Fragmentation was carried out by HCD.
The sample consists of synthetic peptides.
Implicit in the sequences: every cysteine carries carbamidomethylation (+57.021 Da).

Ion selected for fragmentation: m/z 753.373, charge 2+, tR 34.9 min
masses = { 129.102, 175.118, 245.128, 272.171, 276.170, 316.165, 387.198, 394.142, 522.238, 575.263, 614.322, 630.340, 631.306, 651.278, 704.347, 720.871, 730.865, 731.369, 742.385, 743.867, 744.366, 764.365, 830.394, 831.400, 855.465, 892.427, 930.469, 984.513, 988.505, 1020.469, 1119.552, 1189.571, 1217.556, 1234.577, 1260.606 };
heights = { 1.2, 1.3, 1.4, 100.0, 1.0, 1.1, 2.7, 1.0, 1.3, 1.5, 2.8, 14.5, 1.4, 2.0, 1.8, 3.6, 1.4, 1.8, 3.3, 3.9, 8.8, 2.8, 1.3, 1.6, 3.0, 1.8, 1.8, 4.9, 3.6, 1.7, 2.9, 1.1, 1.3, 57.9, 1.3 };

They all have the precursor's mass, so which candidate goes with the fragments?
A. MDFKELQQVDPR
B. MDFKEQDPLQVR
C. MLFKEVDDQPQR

A fits best. Matches among the b and y ions: 16 for A, 7 for B and 3 for C.

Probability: 0.99
What each peak is: y1 (175.118) | y2 (272.171) | y3 (387.198) | y5 (614.322) | y6 (742.385) | y7 (855.465) | y8 (984.513) | y10++ (630.340) | b3 (394.142) | b4 (522.238) | b5 (651.278) | b6 (764.365) | b7 (892.427) | b8 (1020.469) | b9 (1119.552) | b10 (1234.577) | b10-NH3 (1217.556) | prec-H2O++ (744.366) | internal-FK (276.170)